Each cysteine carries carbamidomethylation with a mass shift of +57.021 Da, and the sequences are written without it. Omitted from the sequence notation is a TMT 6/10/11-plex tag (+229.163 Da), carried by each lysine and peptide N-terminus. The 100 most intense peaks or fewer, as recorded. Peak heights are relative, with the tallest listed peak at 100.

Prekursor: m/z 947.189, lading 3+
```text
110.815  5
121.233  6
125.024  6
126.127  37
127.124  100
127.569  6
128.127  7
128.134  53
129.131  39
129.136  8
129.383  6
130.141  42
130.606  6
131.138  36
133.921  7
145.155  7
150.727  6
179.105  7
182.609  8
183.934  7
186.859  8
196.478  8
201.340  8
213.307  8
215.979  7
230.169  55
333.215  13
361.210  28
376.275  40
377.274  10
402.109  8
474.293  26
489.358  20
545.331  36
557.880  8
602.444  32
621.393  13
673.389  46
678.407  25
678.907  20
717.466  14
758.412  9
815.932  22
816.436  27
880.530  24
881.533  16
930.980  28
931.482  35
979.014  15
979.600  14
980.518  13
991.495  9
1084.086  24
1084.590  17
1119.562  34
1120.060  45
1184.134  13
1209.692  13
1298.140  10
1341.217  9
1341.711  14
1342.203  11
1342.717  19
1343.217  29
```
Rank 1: MLAQPLKDCDTEVYDIIK (99%)
PTMs: only the fixed ones | Theoretical neutral mass: 2838.5480 Da | Explained intensity: 79% | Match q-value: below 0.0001 | Protein's organism: Felis catus | Order not fixed by the main ion series: P5-L6, K7-D8, C9-D10, T11-E12
Assigned peaks: {"127.12": "reporter ion", "230.17": "tag ion", "128.13": "reporter ion", "673.39": "b4", "1120.06": "b15^2+ 13C", "130.14": "reporter ion", "376.28": "y1", "129.13": "reporter ion", "126.13": "reporter ion", "545.33": "b3", "131.14": "reporter ion", "931.48": "b12^2+ 13C", "1119.56": "b15^2+", "602.44": "y3", "930.98": "b12^2+", "361.21": "b1", "816.44": "b10^2+ 13C", "474.29": "b2", "678.41": "b8^2+", "880.53": "y5", "1084.09": "y14^2+", "815.93": "b10^2+", "489.36": "y2", "678.91": "b8^2+ 13C", "1084.59": "y14^2+ 13C", "881.53": "y5 13C", "979.01": "y12^2+", "717.47": "y4", "979.60": "y6", "333.22": "a1", "1209.69": "y8", "980.52": "b13^2+", "377.27": "y1 13C", "129.14": "reporter ion", "128.13": "reporter ion"}

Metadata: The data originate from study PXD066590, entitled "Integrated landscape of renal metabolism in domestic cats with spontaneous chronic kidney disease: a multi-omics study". The sample was prepared from Felis catus. Conditions of this sample: material: kidney cortex. Protein digestion was performed with trypsin. The instrument was Orbitrap Fusion Lumos.